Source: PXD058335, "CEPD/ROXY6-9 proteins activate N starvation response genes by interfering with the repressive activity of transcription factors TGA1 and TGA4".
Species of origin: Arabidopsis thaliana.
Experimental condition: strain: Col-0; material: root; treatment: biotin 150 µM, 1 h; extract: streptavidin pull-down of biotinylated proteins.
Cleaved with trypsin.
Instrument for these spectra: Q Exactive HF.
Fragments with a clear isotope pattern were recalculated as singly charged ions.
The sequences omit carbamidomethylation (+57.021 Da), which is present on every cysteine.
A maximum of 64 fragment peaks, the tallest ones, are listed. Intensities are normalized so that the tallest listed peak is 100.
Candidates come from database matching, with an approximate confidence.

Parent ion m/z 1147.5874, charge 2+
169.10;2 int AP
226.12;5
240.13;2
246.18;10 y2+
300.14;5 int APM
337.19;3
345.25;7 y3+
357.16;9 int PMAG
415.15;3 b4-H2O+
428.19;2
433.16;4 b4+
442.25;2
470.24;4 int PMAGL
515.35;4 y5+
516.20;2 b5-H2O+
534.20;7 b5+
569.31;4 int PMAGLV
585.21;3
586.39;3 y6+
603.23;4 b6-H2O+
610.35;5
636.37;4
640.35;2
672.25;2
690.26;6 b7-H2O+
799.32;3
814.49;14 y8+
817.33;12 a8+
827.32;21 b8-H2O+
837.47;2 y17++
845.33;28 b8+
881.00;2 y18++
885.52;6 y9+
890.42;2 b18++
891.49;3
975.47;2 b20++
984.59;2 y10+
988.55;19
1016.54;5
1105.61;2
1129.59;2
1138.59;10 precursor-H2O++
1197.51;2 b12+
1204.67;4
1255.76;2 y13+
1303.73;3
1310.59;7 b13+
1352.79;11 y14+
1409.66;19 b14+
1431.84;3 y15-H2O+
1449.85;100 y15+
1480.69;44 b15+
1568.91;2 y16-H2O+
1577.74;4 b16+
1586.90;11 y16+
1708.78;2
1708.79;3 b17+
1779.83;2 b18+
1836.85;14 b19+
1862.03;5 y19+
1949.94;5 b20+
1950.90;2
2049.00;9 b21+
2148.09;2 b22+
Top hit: TS[Formyl]SETSSHPPGTIVAPMAGLVVK (confidence 30%) / TSS[Formyl]ETSSHPPGTIVAPMAGLVVK (confidence 30%) / T[Formyl]SSETSSHPPGTIVAPMAGLVVK (confidence 20%) / [Formyl]-TSSETSSHPPGTIVAPMAGLVVK (confidence 10%)
The site of the modification is ambiguous.
Precursor neutral mass: 2293.160 Da